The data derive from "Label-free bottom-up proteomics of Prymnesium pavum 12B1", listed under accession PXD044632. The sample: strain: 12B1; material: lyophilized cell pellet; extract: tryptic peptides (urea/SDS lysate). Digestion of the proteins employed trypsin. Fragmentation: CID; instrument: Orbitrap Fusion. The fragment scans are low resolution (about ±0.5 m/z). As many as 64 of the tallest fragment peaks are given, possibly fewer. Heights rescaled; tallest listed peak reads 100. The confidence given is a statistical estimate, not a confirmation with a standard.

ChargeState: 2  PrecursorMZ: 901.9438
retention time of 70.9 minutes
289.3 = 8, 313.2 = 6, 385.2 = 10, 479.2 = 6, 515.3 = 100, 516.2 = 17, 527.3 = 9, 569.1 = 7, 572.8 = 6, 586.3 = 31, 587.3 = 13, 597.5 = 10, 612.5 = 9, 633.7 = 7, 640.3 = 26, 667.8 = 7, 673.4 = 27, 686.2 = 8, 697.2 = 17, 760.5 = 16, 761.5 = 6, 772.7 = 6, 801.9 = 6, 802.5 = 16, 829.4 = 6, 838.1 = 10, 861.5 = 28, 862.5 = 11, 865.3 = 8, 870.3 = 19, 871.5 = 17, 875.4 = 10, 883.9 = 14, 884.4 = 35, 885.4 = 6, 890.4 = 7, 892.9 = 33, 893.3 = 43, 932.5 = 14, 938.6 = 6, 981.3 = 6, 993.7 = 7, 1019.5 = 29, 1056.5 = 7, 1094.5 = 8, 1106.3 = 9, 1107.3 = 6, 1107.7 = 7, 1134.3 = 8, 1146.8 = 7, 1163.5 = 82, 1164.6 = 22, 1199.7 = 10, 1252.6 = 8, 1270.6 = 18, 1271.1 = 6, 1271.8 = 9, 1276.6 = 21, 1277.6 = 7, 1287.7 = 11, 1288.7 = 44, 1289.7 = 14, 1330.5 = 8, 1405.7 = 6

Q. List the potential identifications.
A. VDLAGAIGSSATSSAPEGGR [99%]

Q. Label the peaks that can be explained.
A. 289.3 -> y3+, 515.3 -> y5+, 516.2 -> y5+ M+1, 527.3 -> b6+, 586.3 -> y6+, 587.3 -> y6+ M+1, 640.3 -> b7+, 673.4 -> y7+, 760.5 -> y8+, 761.5 -> y8+ M+1, 861.5 -> y9+, 862.5 -> y9+ M+1, 893.3 -> parent-H2O++, 932.5 -> y10+, 1019.5 -> y11+, 1163.5 -> y13+, 1164.6 -> y13+ M+1, 1199.7 -> b14-H2O+, 1270.6 -> b15-H2O+, 1276.6 -> y14+, 1277.6 -> y14+ M+1, 1288.7 -> b15+, 1289.7 -> b15+ M+1

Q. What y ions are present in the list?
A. y3, y5, y6, y7, y8, y9, y10, y11, y13 and y14.